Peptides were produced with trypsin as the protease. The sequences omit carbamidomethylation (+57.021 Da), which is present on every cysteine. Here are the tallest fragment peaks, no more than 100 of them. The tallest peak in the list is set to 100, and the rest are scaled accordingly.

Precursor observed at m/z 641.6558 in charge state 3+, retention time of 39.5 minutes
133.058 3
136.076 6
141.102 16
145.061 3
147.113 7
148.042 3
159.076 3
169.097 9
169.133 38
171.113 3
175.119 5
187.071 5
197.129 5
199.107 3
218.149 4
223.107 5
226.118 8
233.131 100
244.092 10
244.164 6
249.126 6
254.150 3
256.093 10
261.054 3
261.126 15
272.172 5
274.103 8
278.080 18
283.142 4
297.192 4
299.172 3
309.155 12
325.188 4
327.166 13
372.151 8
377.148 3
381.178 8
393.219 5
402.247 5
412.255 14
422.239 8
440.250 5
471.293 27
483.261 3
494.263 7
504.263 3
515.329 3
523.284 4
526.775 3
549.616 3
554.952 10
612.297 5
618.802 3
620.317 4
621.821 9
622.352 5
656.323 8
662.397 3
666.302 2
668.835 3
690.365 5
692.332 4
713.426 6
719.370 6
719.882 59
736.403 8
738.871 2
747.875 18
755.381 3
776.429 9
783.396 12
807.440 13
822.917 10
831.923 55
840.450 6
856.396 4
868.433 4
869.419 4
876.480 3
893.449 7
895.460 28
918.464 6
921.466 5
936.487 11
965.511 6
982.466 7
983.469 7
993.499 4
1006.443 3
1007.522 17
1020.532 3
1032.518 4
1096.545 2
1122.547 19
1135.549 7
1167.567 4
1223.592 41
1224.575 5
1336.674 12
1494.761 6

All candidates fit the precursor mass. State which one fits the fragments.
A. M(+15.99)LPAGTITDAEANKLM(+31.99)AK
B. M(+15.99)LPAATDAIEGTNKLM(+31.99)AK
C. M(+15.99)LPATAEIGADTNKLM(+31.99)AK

Answer: A
Compare the matched b and y ions: 21 for A, 11 for B and 11 for C.

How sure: 90%
Assigned peaks: int. PA-CO 141.102 | y1 147.113 | int. GT 159.076 | int. PA 169.097 | int. DA 187.071 | b2-CH4SO 197.129 | y2 218.149 | int. PAG 226.118 | a2 233.131 | b2 261.126 | int. PAGT 327.166 | y3 381.178 | b5-CH4SO 422.239 | int. PAGTI 440.250 | y4 494.263 | y9 2+ 504.263 | b6-CH4SO 523.284 | y16 3+ 554.952 | y11 2+ 612.297 | y5 622.352 | y12 2+ 668.835 | y13 2+ 719.370 | y6 736.403 | y14-H2O 2+ 738.871 | y14 2+ 747.875 | y15 2+ 783.396 | y7 807.440 | y16-H2O 2+ 822.917 | y16 2+ 831.923 | y8-H2O 918.464 | y8 936.487 | y9 1007.522 | y10 1122.547 | y11 1223.592 | y12 1336.674 | y14 1494.761